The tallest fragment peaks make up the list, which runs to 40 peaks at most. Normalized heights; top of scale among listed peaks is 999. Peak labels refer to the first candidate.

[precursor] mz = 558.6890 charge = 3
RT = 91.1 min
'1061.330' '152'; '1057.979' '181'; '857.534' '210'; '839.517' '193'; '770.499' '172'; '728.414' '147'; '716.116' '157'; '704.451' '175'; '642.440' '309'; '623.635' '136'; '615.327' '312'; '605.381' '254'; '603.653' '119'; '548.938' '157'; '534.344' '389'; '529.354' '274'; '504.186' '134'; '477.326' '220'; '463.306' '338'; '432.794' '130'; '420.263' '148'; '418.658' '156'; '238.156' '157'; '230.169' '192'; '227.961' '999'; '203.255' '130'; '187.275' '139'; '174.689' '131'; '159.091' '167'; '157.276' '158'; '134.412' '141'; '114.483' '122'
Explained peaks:
  230.169 intact tag
  463.306 y2
  529.354 b3
  534.344 y3
  605.381 y4
  642.440 b4
  704.451 y5
  770.499 b5
  839.517 b6-H2O
  857.534 b6
Top hit: [TMT6plex]-VSILQSLVAASK[TMT6plex]
Confidence: high
Mass error: -2.5 ppm; Share of listed intensity explained: 37%; Organism: Drosophila melanogaster; Precursor neutral mass: 1673.045 Da; Stretches of unproven order: V1-I3, S11-K12

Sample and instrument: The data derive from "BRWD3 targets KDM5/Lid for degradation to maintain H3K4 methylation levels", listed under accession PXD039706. The sample under study is from Drosophila melanogaster. Sample details: material: embryos; time: 18-24 h after egg laying; extract: anti-HA immunoprecipitation; mixed conditions: BRWD3-HA IP and Oregon-R control IP, 3 replicates each. Digestion enzyme: trypsin. These are HCD spectra acquired on Orbitrap Fusion.